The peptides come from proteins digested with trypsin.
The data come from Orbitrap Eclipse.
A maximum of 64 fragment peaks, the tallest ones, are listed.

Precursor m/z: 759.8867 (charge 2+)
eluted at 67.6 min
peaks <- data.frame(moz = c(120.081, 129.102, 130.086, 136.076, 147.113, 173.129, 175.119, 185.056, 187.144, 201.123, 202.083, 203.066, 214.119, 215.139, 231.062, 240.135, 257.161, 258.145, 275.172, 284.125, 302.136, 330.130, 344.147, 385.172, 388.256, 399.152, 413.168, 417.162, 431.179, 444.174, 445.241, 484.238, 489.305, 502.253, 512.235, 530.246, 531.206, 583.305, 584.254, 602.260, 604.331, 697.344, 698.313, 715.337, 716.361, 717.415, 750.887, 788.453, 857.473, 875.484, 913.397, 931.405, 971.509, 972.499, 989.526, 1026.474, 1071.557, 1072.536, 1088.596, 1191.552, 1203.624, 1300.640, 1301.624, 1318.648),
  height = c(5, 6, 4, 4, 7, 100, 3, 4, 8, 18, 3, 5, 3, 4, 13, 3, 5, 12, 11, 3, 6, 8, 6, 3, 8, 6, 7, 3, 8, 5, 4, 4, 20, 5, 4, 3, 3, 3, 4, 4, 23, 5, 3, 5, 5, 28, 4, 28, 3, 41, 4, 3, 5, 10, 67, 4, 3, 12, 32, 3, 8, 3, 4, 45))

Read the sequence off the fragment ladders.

The precursor has m/z 759.8867 and charge 2+, which gives a neutral mass of 1517.759 Da.

y ions: C-terminus first, starting mass water plus a proton (19.018):
y1 147.113: +128.095 = K
y2 275.172: +128.059 = Q
y3 388.256: +113.084 = L/I
y4 489.305: +101.049 = T
y5 604.331: +115.026 = D
y6 717.415: +113.084 = L/I
y7 788.453: +71.038 = A
y8 875.484: +87.031 = S
y9 989.526: +114.042 = N
y10 1088.596: +99.070 = V
y11 1203.624: +115.028 = D
y12 1318.648: +115.024 = perhaps D
Interval from the last y ion to the full peptide (MH+): 200.12 = a mass that would fit L/I + S, or T + V

b series from the N-terminal end, starting value H+ (1.007):
b2 201.123: +200.116 = a mass that would fit L/I + S, or T + V
b4 431.179: +230.056 = perhaps D + D
b5 530.246: +99.067 = V

So far the sequence reads [200.116 Da][115.024 Da]DVNSALDTLQK, with masses in place of the unread parts. Each L may be isoleucine.

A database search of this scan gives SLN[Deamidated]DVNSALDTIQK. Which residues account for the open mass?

200.116: SL, 200.116 by calculation
115.024: N[Deamidated], 115.027 by calculation
Its calculated mass is 1517.757 Da, and the precursor gives 1517.759.

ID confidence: 0.99
Peak labels:
147.11 y1 +K
275.17 y2 +Q
388.26 y3 +I
489.31 y4 +T
604.33 y5 +D
717.42 y6 +L
788.45 y7 +A
875.48 y8 +S
989.53 y9 +N
1088.60 y10 +V
1203.62 y11 +D
1318.65 y12 +N[Deamidated]
201.12 b2 +SL
431.18 b4 +N[Deamidated]D
530.25 b5 +V
129.10 y1-18
130.09 y1-17
257.16 y2-18
258.15 y2-17
857.47 y8-18
971.51 y9-18
972.50 y9-17
1300.64 y12-18
1301.62 y12-17
413.17 b4-18
512.24 b5-18
173.13 a2
502.25 a5
750.89 prec-18^2
187.14 int(TI-28)
202.08 int(NS)
203.07 int(N[Deamidated]D-28)
214.12 int(VN)
215.14 int(TI)
231.06 int(N[Deamidated]D)
330.13 int(N[Deamidated]DV)
344.15 int(LN[Deamidated]D)
444.17 int(N[Deamidated]DVN)